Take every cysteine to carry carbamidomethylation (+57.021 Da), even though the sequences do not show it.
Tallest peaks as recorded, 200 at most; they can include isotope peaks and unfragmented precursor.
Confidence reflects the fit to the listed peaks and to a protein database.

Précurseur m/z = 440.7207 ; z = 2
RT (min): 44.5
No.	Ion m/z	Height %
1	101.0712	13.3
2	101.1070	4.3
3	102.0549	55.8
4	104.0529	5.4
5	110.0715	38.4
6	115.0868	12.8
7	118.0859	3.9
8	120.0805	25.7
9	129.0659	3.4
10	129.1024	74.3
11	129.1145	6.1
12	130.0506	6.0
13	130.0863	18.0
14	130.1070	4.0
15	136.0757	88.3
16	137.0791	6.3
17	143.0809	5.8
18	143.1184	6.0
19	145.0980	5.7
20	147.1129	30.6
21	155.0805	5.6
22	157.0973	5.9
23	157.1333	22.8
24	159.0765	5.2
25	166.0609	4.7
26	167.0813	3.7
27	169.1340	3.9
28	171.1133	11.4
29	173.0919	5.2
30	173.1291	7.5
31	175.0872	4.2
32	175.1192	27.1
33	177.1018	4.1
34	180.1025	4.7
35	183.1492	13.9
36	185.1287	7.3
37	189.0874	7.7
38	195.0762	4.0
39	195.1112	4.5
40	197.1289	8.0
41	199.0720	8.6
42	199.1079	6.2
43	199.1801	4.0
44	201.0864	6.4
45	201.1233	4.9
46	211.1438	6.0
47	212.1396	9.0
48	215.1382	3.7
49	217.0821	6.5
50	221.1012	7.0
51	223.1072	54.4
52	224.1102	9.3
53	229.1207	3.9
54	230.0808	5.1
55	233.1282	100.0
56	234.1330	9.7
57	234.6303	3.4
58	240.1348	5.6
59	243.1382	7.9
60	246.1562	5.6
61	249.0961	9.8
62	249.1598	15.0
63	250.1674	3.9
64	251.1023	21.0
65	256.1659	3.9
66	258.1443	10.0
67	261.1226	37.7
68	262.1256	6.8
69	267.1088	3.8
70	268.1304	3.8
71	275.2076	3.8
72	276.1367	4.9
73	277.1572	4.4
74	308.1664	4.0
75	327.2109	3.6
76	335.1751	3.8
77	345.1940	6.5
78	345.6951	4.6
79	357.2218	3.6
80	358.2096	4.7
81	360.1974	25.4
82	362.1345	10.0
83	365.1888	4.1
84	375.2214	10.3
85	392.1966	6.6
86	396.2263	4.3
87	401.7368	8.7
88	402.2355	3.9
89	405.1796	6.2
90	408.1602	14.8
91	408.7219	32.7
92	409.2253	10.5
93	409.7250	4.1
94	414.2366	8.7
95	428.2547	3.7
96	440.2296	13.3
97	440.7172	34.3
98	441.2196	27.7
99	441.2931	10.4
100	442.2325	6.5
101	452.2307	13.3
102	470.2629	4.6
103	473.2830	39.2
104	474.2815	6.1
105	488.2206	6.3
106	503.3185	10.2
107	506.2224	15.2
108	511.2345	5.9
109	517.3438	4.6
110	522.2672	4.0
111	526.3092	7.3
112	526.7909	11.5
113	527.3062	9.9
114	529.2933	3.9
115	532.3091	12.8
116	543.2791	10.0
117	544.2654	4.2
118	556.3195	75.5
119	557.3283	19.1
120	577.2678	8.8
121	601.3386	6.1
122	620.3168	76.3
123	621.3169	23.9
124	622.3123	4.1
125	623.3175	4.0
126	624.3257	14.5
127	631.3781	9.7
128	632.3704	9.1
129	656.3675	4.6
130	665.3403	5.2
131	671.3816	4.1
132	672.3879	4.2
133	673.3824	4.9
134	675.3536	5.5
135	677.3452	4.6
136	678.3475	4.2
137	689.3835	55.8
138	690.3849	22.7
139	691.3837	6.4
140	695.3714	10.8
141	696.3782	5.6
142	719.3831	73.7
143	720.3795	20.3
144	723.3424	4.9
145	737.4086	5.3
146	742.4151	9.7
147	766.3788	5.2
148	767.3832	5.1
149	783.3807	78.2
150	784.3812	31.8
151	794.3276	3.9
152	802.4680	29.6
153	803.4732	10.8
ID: PYM(+15.99)LNAR [99%]
PTMs: oxidation on M3; Molecular formula: C38H61N11O11S; Calculated monoisotopic mass: 879.4273 Da; Error: -0.5 ppm; Cleavages seen: 6 of 6
Assigned peaks:
233.1282 a2
136.0757 Y immonium
783.3807 y6
620.3168 y5
556.3195 y5-CH4SO
719.3831 y6-CH4SO
473.2830 y4
261.1226 b2
440.7172 p²⁺
408.7219 p-CH4SO²⁺
784.3812 y6 isotope
441.2196 p²⁺ isotope
175.1192 y1
360.1974 y3
621.3169 y5 isotope
408.1602 b3
409.2253 p-CH4SO²⁺ isotope
234.1330 a2 isotope
262.1256 b2 isotope
392.1966 y6²⁺
137.0791 Y immonium isotope
129.1145 R immonium
246.1562 y2
104.0529 M immonium
409.7250 p-CH4SO²⁺ 2nd isotope

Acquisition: Proteins were subjected to digestion with trypsin. Spectra were acquired by HCD fragmentation; the instrument was Orbitrap Exploris 480.